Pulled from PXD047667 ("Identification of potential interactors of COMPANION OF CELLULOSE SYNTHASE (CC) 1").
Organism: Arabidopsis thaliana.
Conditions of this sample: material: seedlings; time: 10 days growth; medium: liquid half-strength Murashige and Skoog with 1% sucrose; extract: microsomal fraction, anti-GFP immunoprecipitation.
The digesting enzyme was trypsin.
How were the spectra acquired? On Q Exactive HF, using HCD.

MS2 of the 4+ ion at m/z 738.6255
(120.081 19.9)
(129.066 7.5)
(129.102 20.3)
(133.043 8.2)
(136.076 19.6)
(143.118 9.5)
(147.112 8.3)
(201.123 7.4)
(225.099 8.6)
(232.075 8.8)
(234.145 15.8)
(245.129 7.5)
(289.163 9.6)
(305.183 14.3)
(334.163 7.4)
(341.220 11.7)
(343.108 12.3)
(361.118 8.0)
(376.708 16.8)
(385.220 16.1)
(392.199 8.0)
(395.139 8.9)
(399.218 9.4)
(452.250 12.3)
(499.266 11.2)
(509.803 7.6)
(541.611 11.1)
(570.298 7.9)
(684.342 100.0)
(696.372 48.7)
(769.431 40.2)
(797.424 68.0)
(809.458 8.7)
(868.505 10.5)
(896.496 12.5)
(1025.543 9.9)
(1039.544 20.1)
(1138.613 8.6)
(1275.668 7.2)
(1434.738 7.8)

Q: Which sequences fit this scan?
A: GLRGDANIVEC(cam)AYVASHVTELPFFASK
Assignment confidence: 0.99
Could also be: none close

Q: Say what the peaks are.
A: b7+ = 684.34, b8+ = 797.42, y6+ = 696.37, a8+ = 769.43, y1-H2O+ = 129.10, y9+ = 1039.54, F immonium = 120.08, Y immonium = 136.08, y2+ = 234.15, y3+ = 305.18, b9+ = 896.50, y4+ = 452.25, internal-EC(cam)A-H2O = 343.11, b5+ = 499.27, b10+ = 1025.54, a2+ = 143.12, b8++ = 399.22, internal-C(cam)AY = 395.14, internal-C(cam)A = 232.08, y7+ = 809.46, y10+ = 1138.61, internal-SH = 225.10, y1+ = 147.11, C(cam) immonium = 133.04, internal-PFF = 392.20, internal-EC(cam)A = 361.12, b6+ = 570.30, internal-PF = 245.13, b7-NH3++ = 334.16, internal-VT = 201.12, y11+ = 1275.67

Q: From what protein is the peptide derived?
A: Malate dehydrogenase 1, peroxisomal (PMDH1, O82399), residues 283 to 309 (not unique: other genes encoding it, 1).

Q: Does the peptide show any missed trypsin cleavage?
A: Missed cleavages: 1; C-terminal to R3.

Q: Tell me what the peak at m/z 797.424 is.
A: The signal at m/z 797.424 is annotated b8+: the first 8 residues (GLRGDANI), charge 1+.